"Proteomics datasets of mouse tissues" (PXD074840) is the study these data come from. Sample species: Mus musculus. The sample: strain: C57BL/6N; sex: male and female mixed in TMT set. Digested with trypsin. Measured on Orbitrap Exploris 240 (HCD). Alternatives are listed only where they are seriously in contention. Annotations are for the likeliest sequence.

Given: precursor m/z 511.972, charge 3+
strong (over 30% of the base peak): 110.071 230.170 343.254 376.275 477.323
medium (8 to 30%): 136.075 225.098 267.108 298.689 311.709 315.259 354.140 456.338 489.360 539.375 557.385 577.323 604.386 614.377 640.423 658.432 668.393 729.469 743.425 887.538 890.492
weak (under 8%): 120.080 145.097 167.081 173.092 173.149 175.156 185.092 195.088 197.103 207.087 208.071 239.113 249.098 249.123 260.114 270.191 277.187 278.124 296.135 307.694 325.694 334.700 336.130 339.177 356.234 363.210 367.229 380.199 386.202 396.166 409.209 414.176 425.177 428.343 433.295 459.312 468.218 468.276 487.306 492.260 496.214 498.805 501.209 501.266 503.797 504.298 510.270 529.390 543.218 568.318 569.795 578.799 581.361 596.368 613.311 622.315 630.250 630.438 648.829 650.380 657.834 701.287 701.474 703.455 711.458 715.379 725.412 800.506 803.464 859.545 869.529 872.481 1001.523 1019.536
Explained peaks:
* 110.071 = imm. H
* 136.075 = imm. Y
* 230.170 = cleaved tag
* 325.694 = b4-18^2
* 334.700 = b4^2
* 367.229 = b1
* 376.275 = y1
* 468.276 = b2
* 489.360 = y2
* 581.361 = b3
* 604.386 = y3
* 650.380 = b4-18
* 668.393 = b4
* 703.455 = y4
Likeliest peptide: (tmt)-HTLSYVDIK(tmt) (confidence 0.99)
Modified residues: a TMT 6/10/11-plex tag on the N-terminus and a TMT 6/10/11-plex tag on K9; Elemental formula: C65[13C]8H118N14[15N]2O19; Calculated monoisotopic mass: 1532.8968 Da; Backbone bonds with an ion: 8 of 8; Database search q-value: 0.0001; Protein: Succinate dehydrogenase [ubiquinone] flavoprotein subunit, mitochondrial (Sdha, Q8K2B3); Organism: Mus musculus; Observed mass: 1532.894 Da